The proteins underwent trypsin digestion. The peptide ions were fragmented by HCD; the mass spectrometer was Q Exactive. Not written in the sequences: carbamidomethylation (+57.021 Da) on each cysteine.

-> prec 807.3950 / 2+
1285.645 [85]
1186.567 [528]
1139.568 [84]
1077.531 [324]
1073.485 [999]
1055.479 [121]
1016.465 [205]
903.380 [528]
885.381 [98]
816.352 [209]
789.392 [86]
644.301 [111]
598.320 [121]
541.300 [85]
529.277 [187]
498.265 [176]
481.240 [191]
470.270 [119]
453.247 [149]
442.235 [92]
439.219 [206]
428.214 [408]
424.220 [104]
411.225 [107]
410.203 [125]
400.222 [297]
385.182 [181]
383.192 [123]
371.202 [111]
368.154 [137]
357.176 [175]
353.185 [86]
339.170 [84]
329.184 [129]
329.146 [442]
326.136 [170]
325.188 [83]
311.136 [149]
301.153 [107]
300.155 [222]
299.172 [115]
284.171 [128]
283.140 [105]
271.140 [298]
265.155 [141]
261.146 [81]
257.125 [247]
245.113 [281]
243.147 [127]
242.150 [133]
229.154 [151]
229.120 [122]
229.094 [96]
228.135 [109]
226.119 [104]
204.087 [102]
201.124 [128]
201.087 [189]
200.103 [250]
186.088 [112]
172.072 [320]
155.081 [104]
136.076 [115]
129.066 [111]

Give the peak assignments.
y2 +HK (284.171) | y3 +S (371.202) | y4 +A (442.235) | y5 +S (529.277) | y6 +D (644.301) | y8 +GD (816.352) | y9 +S (903.380) | y10 +I (1016.465) | y11 +G (1073.485) | y12 +I (1186.567) | y13 +V (1285.645) | b2 +AG (129.066) | b3 +A (200.103) | b4 +E (329.146) | b5 +V (428.214) | b6 +I (541.300) | b7 +G (598.320) | y9-H2O (885.381) | y11-H2O (1055.479) | b4-H2O (311.136) | b5-H2O (410.203) | a4 (301.153) | a5 (400.222) | int. AE (201.087) | int. IS (201.124) | int. EV (229.120) | int. AEV (300.155) | int. GAEV (357.176)

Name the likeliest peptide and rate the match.
AGAEVIGISGDDSASHK
Confidence: 99%
Other possibilities: none found

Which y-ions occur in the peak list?
y2, y3, y4, y5, y6, y8, y9, y10, y11, y12 and y13.

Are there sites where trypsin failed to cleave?
Zero.

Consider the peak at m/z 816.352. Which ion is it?
For m/z 816.352, the assignment is y8: the last 8 residues (GDDSASHK), charge 1+.

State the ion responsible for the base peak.
What appears at m/z 1073.485 is y11, namely the last 11 residues (GISGDDSASHK), charge 1+.